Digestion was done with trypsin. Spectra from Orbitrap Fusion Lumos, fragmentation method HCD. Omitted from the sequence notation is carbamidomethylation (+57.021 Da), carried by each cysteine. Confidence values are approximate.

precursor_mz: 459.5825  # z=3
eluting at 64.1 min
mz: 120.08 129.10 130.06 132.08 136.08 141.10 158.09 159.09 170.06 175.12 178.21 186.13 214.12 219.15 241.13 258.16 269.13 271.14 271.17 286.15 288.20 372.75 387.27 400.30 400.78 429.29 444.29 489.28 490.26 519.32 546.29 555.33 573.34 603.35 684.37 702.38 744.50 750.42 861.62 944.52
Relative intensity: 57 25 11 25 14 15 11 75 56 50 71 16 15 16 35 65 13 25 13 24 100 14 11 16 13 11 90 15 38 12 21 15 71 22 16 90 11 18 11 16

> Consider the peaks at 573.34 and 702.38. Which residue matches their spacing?
Observed 129.04, residue mass 129.04, matched to glutamate (E).

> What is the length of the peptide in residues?
The peptide has 10 residues.

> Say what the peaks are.
immonium F (120.08), y_1-NH3 (158.09), immonium W (159.09), y_1 (175.12), a_2 (258.16), y_2-NH3 (271.17), b_2 (286.15), y_2 (288.20), y_3 (387.27), y_4 (444.29), int. VFK(+114.04) (489.28), y_8²⁺ (546.29), y_5-H2O (555.33), y_5 (573.34), y_6-H2O (684.37), y_6 (702.38), y_7 (944.52)

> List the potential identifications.
WVFK(+114.04)EEGVLR [very strong]

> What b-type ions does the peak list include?
b2.

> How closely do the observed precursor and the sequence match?
Referenced to the computed m/z of 459.5822, the error is +0.6 ppm.

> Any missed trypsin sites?
None.